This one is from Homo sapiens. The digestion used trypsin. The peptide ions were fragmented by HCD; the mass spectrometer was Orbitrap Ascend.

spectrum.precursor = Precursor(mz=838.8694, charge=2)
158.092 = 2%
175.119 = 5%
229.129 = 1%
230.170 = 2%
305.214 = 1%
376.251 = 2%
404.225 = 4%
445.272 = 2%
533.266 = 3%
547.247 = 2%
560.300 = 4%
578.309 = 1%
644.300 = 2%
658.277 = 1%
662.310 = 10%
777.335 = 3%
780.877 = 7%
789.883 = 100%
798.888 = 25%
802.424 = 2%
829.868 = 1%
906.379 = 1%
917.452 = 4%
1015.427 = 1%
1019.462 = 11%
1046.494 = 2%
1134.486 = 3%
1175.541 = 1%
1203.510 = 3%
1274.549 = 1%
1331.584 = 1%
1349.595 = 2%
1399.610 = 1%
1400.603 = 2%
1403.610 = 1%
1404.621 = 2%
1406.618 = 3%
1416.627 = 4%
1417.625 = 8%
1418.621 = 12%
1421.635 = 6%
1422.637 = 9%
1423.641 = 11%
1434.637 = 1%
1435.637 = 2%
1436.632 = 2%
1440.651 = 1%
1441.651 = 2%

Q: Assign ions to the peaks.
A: y1 +R (175.119) | y4 +SAA (404.225) | y5 +E (533.266) | y6 +E (662.310) | y7 +D (777.335) | y8 +E (906.379) | y9 +L (1019.462) | y10 +D (1134.486) | b1 +(tmtpro)-A (376.251) | b3 +S(ph)D (658.277) | b6 +LED (1015.427) | y1-NH3 (158.092) | y2-NH3 (229.129) | y6-H2O (644.300) | y11-H3PO4 (1203.510) | b2-H3PO4 (445.272) | b3-H3PO4 (560.300) | b5-H3PO4 (802.424) | b6-H3PO4 (917.452) | b7-H3PO4 (1046.494) | b8-H3PO4 (1175.541) | parent-H3PO4(2+) (789.883) | parent-H2O(2+) (829.868) | intact tag (305.214)

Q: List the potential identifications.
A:
  (tmtpro)-AS(ph)DLEDEESAAR: 99%

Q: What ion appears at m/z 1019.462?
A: The signal at m/z 1019.462 corresponds to y9, namely the last 9 residues (LEDEESAAR), charge 1+.

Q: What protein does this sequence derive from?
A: Zinc finger CCCH domain-containing protein 18 (ZC3H18, Q86VM9), residues 45 to 56.

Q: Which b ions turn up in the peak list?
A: b1, b3 and b6.

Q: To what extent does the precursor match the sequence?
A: The calculated value is m/z 838.8704, and the resulting error is -1.2 ppm.